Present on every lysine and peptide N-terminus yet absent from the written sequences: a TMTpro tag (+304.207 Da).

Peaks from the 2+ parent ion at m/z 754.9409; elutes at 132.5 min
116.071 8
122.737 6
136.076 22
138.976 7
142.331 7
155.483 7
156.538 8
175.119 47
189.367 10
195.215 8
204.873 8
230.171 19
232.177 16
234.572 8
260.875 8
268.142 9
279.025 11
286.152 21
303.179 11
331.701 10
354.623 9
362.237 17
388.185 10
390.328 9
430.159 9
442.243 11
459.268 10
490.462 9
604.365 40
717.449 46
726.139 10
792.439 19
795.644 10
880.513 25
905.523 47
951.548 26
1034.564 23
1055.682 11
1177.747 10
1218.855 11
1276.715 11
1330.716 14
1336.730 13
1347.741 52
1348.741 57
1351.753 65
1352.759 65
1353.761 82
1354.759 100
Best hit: GIEIYAVGVQR
Posterior probability: 0.99
Modified residues: only the fixed ones
Formula: C62[13C]7H114N16[15N]2O19
Calculated mass: 1507.8683 Da
Mass error: -0.7 ppm
Matched intensity: 34%
Protein match: Matrilin-4 (Matn4, O89029)
Order taken from the database: G8-V9
Annotated peaks: y1 at 175.119, y2 at 303.179, y4 at 459.268, y7 at 792.439, y8 at 905.523, y9 at 1034.564, b1 at 362.237, b3 at 604.365, b4 at 717.449, b5 at 880.513, b6 at 951.548, y2-NH3 at 286.152, y4-NH3 at 442.243, imm. Y at 136.076

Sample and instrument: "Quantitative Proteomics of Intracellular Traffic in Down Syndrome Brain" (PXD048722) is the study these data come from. Origin (species): Mus musculus. The sample: strain: Ts65Dn x B6C3F1 offspring; material: cerebral cortex synaptic fraction; extract: Triton-insoluble synaptic fraction. Enzyme used for proteolysis: trypsin. Data were collected on Orbitrap Fusion.